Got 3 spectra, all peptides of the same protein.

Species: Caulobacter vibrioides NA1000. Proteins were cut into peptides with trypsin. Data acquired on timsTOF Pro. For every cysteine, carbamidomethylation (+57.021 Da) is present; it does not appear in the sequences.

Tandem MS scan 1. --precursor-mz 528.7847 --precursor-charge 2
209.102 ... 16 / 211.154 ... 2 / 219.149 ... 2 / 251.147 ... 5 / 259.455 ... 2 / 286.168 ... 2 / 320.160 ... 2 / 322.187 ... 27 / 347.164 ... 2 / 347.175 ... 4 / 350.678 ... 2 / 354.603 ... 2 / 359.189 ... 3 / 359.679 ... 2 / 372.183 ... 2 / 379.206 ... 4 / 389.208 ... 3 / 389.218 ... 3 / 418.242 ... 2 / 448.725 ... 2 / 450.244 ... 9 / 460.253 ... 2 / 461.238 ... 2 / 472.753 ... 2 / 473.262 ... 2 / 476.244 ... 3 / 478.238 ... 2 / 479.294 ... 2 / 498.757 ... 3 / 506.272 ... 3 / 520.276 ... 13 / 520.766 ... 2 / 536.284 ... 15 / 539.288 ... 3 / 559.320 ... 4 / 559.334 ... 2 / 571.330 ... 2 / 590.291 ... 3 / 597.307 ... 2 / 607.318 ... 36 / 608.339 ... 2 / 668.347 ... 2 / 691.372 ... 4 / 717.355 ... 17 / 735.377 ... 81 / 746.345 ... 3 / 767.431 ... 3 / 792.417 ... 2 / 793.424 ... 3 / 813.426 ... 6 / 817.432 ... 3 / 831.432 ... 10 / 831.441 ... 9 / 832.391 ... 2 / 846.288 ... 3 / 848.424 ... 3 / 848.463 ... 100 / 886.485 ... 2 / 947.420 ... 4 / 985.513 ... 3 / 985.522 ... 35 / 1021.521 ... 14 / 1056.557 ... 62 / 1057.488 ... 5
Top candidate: AHLQAFVDR
Probability correct: 99%
Next best: none
Peak identities:
209.102 ... 16 <b2> / 211.154 ... 2 <?> / 219.149 ... 2 <?> / 251.147 ... 5 <?> / 259.455 ... 2 <?> / 286.168 ... 2 <?> / 320.160 ... 2 <?> / 322.187 ... 27 <b3> / 347.164 ... 2 <?> / 347.175 ... 4 <?> / 350.678 ... 2 <?> / 354.603 ... 2 <?> / 359.189 ... 3 <y6-H2O++> / 359.679 ... 2 <y6-NH3++> / 372.183 ... 2 <y3-NH3> / 379.206 ... 4 <internal HLQ> / 389.208 ... 3 <?> / 389.218 ... 3 <y3> / 418.242 ... 2 <?> / 448.725 ... 2 <?> / 450.244 ... 9 <b4> / 460.253 ... 2 <internal LQAF> / 461.238 ... 2 <?> / 472.753 ... 2 <?> / 473.262 ... 2 <?> / 476.244 ... 3 <?> / 478.238 ... 2 <?> / 479.294 ... 2 <?> / 498.757 ... 3 <?> / 506.272 ... 3 <?> / 520.276 ... 13 <precursor-NH3++> / 520.766 ... 2 <?> / 536.284 ... 15 <y4> / 539.288 ... 3 <?> / 559.320 ... 4 <?> / 559.334 ... 2 <?> / 571.330 ... 2 <?> / 590.291 ... 3 <y5-NH3> / 597.307 ... 2 <?> / 607.318 ... 36 <y5> / 608.339 ... 2 <?> / 668.347 ... 2 <b6> / 691.372 ... 4 <?> / 717.355 ... 17 <y6-H2O> / 735.377 ... 81 <y6> / 746.345 ... 3 <?> / 767.431 ... 3 <b7> / 792.417 ... 2 <?> / 793.424 ... 3 <?> / 813.426 ... 6 <?> / 817.432 ... 3 <?> / 831.432 ... 10 <y7-NH3> / 831.441 ... 9 <?> / 832.391 ... 2 <?> / 846.288 ... 3 <?> / 848.424 ... 3 <?> / 848.463 ... 100 <y7> / 886.485 ... 2 <?> / 947.420 ... 4 <?> / 985.513 ... 3 <?> / 985.522 ... 35 <y8> / 1021.521 ... 14 <?> / 1056.557 ... 62 <precursor> / 1057.488 ... 5 <?>

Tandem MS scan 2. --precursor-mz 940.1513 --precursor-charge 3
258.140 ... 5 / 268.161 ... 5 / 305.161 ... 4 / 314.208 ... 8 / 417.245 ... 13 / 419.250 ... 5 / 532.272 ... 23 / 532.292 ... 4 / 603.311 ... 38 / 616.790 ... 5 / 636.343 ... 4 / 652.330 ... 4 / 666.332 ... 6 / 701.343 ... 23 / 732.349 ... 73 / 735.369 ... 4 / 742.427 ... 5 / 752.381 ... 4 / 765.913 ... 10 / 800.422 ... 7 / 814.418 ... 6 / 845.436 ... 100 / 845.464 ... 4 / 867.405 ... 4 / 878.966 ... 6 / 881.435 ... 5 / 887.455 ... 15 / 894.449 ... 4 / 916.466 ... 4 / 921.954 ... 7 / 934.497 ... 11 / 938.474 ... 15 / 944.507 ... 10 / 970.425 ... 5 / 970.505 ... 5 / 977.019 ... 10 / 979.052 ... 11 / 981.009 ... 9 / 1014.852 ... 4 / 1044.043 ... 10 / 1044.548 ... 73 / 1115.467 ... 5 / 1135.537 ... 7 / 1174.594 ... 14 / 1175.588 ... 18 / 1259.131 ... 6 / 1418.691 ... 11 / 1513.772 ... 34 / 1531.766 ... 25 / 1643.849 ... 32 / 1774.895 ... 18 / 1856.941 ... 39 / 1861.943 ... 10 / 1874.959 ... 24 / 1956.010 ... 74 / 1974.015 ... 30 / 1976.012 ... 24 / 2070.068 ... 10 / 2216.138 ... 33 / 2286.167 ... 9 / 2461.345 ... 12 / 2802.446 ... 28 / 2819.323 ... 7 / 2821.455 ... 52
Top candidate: IGSVDQEHPATPVSLLETVLEADIER
Probability correct: 99%
Next best: none
Peak identities:
258.140 ... 5 <?> / 268.161 ... 5 <?> / 305.161 ... 4 <?> / 314.208 ... 8 <internal SLL> / 417.245 ... 13 <y3> / 419.250 ... 5 <?> / 532.272 ... 23 <y4> / 532.292 ... 4 <?> / 603.311 ... 38 <y5> / 616.790 ... 5 <?> / 636.343 ... 4 <?> / 652.330 ... 4 <?> / 666.332 ... 6 <b13++> / 701.343 ... 23 <b14-NH3++> / 732.349 ... 73 <y6> / 735.369 ... 4 <?> / 742.427 ... 5 <?> / 752.381 ... 4 <?> / 765.913 ... 10 <?> / 800.422 ... 7 <?> / 814.418 ... 6 <b16-NH3++> / 845.436 ... 100 <y7> / 845.464 ... 4 <?> / 867.405 ... 4 <?> / 878.966 ... 6 <?> / 881.435 ... 5 <?> / 887.455 ... 15 <b17++> / 894.449 ... 4 <?> / 916.466 ... 4 <?> / 921.954 ... 7 <?> / 934.497 ... 11 <?> / 938.474 ... 15 <?> / 944.507 ... 10 <y8> / 970.425 ... 5 <?> / 970.505 ... 5 <?> / 977.019 ... 10 <y18++> / 979.052 ... 11 <?> / 981.009 ... 9 <?> / 1014.852 ... 4 <?> / 1044.043 ... 10 <b20++> / 1044.548 ... 73 <?> / 1115.467 ... 5 <?> / 1135.537 ... 7 <b11> / 1174.594 ... 14 <y10> / 1175.588 ... 18 <y10 M+1> / 1259.131 ... 6 <?> / 1418.691 ... 11 <b14> / 1513.772 ... 34 <b15-H2O> / 1531.766 ... 25 <b15> / 1643.849 ... 32 <?> / 1774.895 ... 18 <?> / 1856.941 ... 39 <b18-H2O> / 1861.943 ... 10 <?> / 1874.959 ... 24 <b18> / 1956.010 ... 74 <b19-H2O> / 1974.015 ... 30 <b19> / 1976.012 ... 24 <?> / 2070.068 ... 10 <b20-NH3> / 2216.138 ... 33 <b21> / 2286.167 ... 9 <?> / 2461.345 ... 12 <?> / 2802.446 ... 28 <?> / 2819.323 ... 7 <?> / 2821.455 ... 52 <?>

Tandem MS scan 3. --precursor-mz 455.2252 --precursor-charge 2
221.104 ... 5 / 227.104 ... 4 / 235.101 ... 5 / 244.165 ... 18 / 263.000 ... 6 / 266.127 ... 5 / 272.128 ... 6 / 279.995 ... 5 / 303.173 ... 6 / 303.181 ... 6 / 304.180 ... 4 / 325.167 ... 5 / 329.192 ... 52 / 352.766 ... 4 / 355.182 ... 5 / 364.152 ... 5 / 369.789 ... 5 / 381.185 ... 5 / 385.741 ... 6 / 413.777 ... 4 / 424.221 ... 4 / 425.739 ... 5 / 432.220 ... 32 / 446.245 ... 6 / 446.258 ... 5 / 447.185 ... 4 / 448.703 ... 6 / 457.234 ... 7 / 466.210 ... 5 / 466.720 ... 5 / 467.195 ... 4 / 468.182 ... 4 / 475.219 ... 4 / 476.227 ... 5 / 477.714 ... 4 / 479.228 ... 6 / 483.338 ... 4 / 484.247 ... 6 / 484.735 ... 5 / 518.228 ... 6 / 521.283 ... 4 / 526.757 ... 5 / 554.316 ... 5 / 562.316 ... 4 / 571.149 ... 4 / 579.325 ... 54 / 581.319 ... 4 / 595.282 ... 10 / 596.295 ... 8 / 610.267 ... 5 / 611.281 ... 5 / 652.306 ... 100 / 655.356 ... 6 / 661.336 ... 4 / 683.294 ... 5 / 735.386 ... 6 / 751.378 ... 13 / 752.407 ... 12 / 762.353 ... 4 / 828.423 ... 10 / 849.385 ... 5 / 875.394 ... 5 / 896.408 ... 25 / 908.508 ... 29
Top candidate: ASVGYEAGR
Probability correct: 99%
Next best: none
Peak identities:
221.104 ... 5 <?> / 227.104 ... 4 <?> / 235.101 ... 5 <?> / 244.165 ... 18 <?> / 263.000 ... 6 <?> / 266.127 ... 5 <?> / 272.128 ... 6 <?> / 279.995 ... 5 <?> / 303.173 ... 6 <?> / 303.181 ... 6 <y3> / 304.180 ... 4 <?> / 325.167 ... 5 <?> / 329.192 ... 52 <?> / 352.766 ... 4 <?> / 355.182 ... 5 <?> / 364.152 ... 5 <internal YEA> / 369.789 ... 5 <?> / 381.185 ... 5 <?> / 385.741 ... 6 <?> / 413.777 ... 4 <?> / 424.221 ... 4 <?> / 425.739 ... 5 <?> / 432.220 ... 32 <y4> / 446.245 ... 6 <?> / 446.258 ... 5 <?> / 447.185 ... 4 <?> / 448.703 ... 6 <?> / 457.234 ... 7 <?> / 466.210 ... 5 <?> / 466.720 ... 5 <?> / 467.195 ... 4 <?> / 468.182 ... 4 <?> / 475.219 ... 4 <?> / 476.227 ... 5 <?> / 477.714 ... 4 <?> / 479.228 ... 6 <?> / 483.338 ... 4 <?> / 484.247 ... 6 <?> / 484.735 ... 5 <?> / 518.228 ... 6 <?> / 521.283 ... 4 <?> / 526.757 ... 5 <?> / 554.316 ... 5 <?> / 562.316 ... 4 <?> / 571.149 ... 4 <?> / 579.325 ... 54 <?> / 581.319 ... 4 <?> / 595.282 ... 10 <y5> / 596.295 ... 8 <?> / 610.267 ... 5 <?> / 611.281 ... 5 <?> / 652.306 ... 100 <y6> / 655.356 ... 6 <?> / 661.336 ... 4 <?> / 683.294 ... 5 <?> / 735.386 ... 6 <?> / 751.378 ... 13 <y7> / 752.407 ... 12 <?> / 762.353 ... 4 <?> / 828.423 ... 10 <?> / 849.385 ... 5 <?> / 875.394 ... 5 <?> / 896.408 ... 25 <?> / 908.508 ... 29 <?>

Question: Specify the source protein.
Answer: ABC transporter ATP-binding protein (CCNA_01769, A0A0H3C913).

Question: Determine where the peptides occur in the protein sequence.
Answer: IGSVDQEHPATPVSLLETVLEADIER (66-91), AHLQAFVDR (253-261), ASVGYEAGR (315-323).

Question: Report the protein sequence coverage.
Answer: Coverage: 44 of 621 residues, 7%.